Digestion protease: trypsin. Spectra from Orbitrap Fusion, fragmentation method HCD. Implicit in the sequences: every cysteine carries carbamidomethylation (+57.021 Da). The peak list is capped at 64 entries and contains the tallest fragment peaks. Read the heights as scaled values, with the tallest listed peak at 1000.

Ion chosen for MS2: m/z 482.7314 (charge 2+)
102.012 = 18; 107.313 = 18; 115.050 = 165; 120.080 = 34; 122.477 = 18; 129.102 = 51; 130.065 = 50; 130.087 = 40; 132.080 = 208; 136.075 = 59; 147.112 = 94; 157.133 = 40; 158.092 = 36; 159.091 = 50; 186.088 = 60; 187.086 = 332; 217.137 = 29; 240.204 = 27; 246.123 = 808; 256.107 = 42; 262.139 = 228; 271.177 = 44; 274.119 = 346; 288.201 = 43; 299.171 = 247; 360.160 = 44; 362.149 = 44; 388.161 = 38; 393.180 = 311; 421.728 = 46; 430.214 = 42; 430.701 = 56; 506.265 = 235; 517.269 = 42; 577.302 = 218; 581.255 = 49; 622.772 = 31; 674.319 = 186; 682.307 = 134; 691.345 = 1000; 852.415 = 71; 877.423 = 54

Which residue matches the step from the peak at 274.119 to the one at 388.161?
The two peaks differ by 114.042; this matches asparagine (N), residue mass 114.043.

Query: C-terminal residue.
Lysine, K.

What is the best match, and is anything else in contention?
SWNALMDK (0.99)

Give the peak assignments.
y(1)-H2O at 129.102, y(1)-NH3 at 130.087, y(1) at 147.112, internal NA-CO at 158.092, imm. W at 159.091, internal NA at 186.088, a(2) at 246.123, b(2)-H2O at 256.107, y(2) at 262.139, b(2) at 274.119, internal NAL at 299.171, internal LMD at 360.160, b(3) at 388.161, y(3) at 393.180, y(7)-H2O²⁺ at 430.214, y(7)-NH3²⁺ at 430.701, y(4) at 506.265, y(5) at 577.302, y(6)-NH3 at 674.319, y(6) at 691.345, y(7) at 877.423